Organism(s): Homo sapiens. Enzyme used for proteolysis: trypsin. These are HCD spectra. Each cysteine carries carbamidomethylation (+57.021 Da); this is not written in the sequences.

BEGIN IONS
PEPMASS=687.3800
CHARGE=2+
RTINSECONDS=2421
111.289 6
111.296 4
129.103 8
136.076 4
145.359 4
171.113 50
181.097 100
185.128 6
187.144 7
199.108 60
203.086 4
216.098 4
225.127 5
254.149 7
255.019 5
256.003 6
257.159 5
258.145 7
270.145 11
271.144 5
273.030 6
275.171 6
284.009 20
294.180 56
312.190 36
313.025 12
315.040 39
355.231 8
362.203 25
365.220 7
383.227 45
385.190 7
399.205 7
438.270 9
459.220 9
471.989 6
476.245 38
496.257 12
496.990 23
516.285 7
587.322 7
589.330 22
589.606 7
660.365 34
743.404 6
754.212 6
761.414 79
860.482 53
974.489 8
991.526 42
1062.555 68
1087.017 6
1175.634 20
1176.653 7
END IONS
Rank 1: PTIAMVTAINSQK, 0.90
PTMs: none; Molecular formula: C59H104N16O19S; Precursor mass error: +5.1 ppm; Share of listed intensity explained: 77%; Source protein: PHD finger protein 21A (PHF21A, Q96BD5); Position in protein: 154-166; Protein's organism: Homo sapiens; Measured neutral mass: 1372.745 Da; Stretches of unproven order: P1-T2, Q12-K13
Labelled peaks: 181.097 is b2-H2O; 761.414 is y7; 1062.555 is y10; 199.108 is b2; 294.180 is b3-H2O; 860.482 is y8; 171.113 is a2; 383.227 is b4; 991.526 is y9; 476.245 is y4; 312.190 is b3; 660.365 is y6; 362.203 is y3; 589.330 is y5; 1175.634 is y11; 459.220 is y4-NH3; 974.489 is y9-NH3; 355.231 is a4; 129.103 is y1-H2O; 258.145 is y2-NH3; 365.220 is b4-H2O; 185.128 is internal IA; 275.171 is y2; 743.404 is y7-H2O; 257.159 is y2-H2O; 203.086 is internal AM; 216.098 is internal SQ